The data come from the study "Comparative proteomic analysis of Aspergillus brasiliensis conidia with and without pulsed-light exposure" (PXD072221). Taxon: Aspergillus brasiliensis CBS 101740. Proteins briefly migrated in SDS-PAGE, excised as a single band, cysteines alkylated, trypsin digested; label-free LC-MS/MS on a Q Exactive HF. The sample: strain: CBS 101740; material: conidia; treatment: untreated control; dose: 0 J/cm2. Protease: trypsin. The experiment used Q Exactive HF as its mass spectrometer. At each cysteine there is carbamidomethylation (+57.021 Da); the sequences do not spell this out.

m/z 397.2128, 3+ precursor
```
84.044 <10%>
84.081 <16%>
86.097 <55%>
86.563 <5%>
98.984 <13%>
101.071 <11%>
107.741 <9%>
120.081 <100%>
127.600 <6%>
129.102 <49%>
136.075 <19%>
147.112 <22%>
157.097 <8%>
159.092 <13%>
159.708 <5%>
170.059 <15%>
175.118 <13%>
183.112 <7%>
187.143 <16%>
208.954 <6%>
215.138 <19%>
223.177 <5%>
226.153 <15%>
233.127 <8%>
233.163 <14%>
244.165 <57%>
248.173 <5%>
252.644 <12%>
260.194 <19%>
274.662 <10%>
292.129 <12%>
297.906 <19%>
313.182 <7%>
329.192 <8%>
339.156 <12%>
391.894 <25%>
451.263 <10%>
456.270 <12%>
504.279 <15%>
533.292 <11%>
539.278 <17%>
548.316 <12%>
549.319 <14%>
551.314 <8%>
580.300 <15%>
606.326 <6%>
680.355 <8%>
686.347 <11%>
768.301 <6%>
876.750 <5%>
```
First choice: SPKPEFPYPK [98%]
Formula: C58H84N12O15
Explained intensity: 45%
Bond coverage: 5 of 9
Ion assignments: immonium E-H2O at 84.04; immonium K-NH3 at 84.08; immonium F at 120.08; y1-H2O at 129.10; immonium Y at 136.08; y1 at 147.11; b3^2+ at 157.10; y2-H2O at 226.15; y2 at 244.17; y4^2+ at 252.64; b3 at 313.18; y4 at 504.28; b5 at 539.28; b6 at 686.35